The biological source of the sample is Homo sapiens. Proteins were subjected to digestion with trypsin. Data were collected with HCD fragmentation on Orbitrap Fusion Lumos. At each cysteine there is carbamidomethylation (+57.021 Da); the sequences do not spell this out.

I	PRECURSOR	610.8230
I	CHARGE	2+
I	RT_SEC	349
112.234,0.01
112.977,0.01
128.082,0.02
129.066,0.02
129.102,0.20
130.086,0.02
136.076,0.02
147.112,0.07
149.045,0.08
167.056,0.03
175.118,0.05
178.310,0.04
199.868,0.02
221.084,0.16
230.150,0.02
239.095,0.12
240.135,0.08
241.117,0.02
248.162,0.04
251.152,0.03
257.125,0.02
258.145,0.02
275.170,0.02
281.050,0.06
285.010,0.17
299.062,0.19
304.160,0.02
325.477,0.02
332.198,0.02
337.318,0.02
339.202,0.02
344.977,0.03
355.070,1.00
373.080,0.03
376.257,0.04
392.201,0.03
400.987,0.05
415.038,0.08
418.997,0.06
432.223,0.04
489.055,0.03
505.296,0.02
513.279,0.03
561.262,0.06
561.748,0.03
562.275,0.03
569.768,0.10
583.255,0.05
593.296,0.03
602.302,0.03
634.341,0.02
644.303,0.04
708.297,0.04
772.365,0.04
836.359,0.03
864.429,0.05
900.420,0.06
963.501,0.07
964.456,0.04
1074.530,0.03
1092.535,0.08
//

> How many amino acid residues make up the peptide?
10 residues long.

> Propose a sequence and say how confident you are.
1. KEVTEEEKTK 0.99

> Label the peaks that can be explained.
147.112: y1
248.162: y2
376.257: y3
505.296: y4
634.341: y5
864.429: y7
963.501: y8
1092.535: y9
258.145: b2
1074.530: b9
129.102: y1-H2O
130.086: y1-NH3
240.135: b2-H2O
241.117: b2-NH3
339.202: b3-H2O
230.150: a2
602.302: p-NH3^2
Another precursor seems to contribute: QQQQM[Oxidation]EQER/2 at m/z 610.77, with y1 175.118, b2 257.125, y2 304.160, y3 432.223, y4 561.262, y5 708.297, y6 836.359